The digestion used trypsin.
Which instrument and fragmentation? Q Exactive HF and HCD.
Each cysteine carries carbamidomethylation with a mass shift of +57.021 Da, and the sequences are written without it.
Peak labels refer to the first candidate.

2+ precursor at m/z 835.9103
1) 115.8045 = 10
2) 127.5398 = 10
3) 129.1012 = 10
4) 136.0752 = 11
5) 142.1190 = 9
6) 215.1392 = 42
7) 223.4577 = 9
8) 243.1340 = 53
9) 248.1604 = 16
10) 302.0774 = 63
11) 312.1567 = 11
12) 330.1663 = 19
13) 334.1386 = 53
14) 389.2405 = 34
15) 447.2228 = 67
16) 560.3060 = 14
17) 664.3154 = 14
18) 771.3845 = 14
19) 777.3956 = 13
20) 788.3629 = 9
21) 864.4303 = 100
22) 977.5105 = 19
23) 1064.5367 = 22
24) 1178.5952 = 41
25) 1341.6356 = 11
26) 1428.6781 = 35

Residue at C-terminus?
Lysine [K].

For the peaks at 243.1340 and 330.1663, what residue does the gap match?
Delta = 87.0323; match: serine (S) (residue mass 87.0320).

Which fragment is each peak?
248.1604  y2
664.3154  y6
777.3956  y7
864.4303  y8
977.5105  y9
1064.5367  y10
1178.5952  y11
1341.6356  y12
1428.6781  y13
243.1340  b2
330.1663  b3
129.1012  y1-H2O
312.1567  b3-H2O
215.1392  a2
136.0752  immonium Y

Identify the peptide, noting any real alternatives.
- LESYNSISLSAEETK (firm)

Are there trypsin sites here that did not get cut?
There are none.

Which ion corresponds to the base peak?
The peak at m/z 864.4303 belongs to y8, i.e. the last 8 residues (SLSAEETK), charge 1+.

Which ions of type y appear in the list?
y2, y6, y7, y8, y9, y10, y11, y12 and y13.